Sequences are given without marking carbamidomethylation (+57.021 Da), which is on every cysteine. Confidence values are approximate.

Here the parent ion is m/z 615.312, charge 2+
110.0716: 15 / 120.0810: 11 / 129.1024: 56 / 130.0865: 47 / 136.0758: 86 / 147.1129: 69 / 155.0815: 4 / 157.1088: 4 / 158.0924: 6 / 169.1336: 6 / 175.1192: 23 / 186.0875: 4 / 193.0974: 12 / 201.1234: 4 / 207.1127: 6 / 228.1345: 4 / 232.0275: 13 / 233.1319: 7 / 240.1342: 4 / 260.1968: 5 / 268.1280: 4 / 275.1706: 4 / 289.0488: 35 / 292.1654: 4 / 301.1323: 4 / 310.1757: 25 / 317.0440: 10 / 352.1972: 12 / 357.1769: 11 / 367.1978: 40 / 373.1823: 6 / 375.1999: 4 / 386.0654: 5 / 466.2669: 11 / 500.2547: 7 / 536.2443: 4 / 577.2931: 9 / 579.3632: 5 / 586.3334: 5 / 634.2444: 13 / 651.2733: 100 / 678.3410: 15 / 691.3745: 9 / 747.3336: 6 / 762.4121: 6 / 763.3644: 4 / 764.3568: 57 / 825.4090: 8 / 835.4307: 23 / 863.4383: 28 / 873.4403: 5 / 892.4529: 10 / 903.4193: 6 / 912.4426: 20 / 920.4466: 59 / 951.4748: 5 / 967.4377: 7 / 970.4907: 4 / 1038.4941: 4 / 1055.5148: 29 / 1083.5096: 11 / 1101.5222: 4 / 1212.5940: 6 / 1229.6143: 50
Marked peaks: y1 (147.11); y2 (310.18); y3 (367.20); y4 (466.27); b3 (373.18); b4 (536.24); b5 (651.27); b6 (764.36); b8 (920.45); b9 (1083.51); y1-H2O (129.10); y1-NH3 (130.09); y2-H2O (292.17); b5-NH3 (634.24); b6-NH3 (747.33); b8-NH3 (903.42); a8 (892.45); a9 (1055.51); p (1229.61); Y immonium (136.08)
Leading candidate: RSEYDIVGYK (confidence 99%)
Mods: none; Monoisotopic mass: 1228.6088 Da; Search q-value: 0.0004; Order taken from the database: R1-E3

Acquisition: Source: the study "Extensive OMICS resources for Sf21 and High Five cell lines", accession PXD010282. Species listed for the study: Spodoptera frugiperda and Trichoplusia ni. Conditions of this sample: strain: Sf21; material: cells; extract: tryptic peptides, high pH reversed-phase prefractionated; method: MaxQuant Andromeda peak list, HCD FTMS. Proteins were subjected to digestion with trypsin. Charge deconvolution was applied to those fragments whose charge was readable.